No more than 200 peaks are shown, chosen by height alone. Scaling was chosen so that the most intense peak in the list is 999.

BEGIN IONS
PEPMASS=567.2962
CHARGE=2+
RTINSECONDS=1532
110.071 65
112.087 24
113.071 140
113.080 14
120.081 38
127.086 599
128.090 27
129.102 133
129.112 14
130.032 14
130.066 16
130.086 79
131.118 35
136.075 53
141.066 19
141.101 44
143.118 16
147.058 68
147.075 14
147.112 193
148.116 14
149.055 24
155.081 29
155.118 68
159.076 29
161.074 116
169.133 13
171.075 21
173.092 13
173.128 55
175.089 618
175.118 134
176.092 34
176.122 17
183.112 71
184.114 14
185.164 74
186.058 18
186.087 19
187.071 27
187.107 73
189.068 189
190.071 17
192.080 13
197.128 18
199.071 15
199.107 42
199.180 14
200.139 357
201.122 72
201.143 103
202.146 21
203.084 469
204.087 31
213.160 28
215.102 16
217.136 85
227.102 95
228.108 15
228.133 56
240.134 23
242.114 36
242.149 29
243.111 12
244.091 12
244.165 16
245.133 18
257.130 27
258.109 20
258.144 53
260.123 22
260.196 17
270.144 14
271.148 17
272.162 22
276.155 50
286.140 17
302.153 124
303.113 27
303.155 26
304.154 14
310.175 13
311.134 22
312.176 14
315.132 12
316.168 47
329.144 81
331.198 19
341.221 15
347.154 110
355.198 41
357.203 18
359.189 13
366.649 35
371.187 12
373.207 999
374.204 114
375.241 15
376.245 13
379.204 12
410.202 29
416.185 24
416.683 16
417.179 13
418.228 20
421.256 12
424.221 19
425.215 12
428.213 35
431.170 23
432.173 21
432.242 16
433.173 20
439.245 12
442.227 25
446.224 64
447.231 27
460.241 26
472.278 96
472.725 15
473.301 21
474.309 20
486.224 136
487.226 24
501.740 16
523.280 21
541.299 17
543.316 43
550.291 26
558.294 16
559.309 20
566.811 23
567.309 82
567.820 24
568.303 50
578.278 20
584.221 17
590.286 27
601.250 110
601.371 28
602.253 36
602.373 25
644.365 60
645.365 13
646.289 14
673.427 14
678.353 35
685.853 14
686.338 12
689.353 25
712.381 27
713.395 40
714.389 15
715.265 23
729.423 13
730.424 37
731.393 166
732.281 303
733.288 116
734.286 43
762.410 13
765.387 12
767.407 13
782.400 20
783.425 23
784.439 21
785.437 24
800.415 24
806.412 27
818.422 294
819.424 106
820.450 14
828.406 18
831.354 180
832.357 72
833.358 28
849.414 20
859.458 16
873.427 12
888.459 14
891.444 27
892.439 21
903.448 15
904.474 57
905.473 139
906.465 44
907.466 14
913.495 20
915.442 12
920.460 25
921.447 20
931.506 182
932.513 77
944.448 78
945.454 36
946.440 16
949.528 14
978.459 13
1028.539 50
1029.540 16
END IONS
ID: AMLSSTAVPEK (confident)
Mods: none
Formula: C48H84N12O17S
Error: -1.7 ppm
Intensity explained: 37%
Protein: Disks large homolog 5 (DLG5, Q8TDM6)
Location: 950-960
Labelled peaks:
* 373.207 = y3
* 175.089 = a2
* 203.084 = b2
* 818.422 = y8
* 147.112 = y1
* 931.506 = y9
* 731.393 = y7
* 129.102 = y1-H2O
* 347.154 = int SSTA
* 819.424 = y8+i
* 472.278 = y4
* 130.086 = y1-NH3
* 932.513 = y9+i
* 644.365 = y6
* 258.144 = y2-H2O
* 276.155 = y2
* 316.168 = b3
* 543.316 = y5
* 355.198 = y3-H2O
* 242.114 = int STA-H2O
* 176.092 = a2+i
* 204.087 = b2+i
* 800.415 = y8-H2O
* 260.123 = int STA
* 272.162 = y5^2
* 913.495 = y9-H2O
* 558.294 = parent-H2O^2
* 148.116 = y1+i
* 645.365 = y6+i
* 359.189 = int STAV

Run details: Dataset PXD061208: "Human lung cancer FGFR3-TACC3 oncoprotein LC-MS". Sample origin: Homo sapiens. RIPA lysis, anti-FLAG M2 bead immunoprecipitation, FASP trypsin digestion; nanoLC (C18, 60 min gradient) on Orbitrap Exploris 480 with FAIMS (-40/-60 V), DDA HCD, label-free. Recorded for this sample: strain: A549; material: cell lysate immunoprecipitate; genotype: FGFR3 overexpression; extract: anti-FLAG immunoprecipitation. The protease used was trypsin. Fragmentation by HCD; spectra measured on Orbitrap Exploris 480.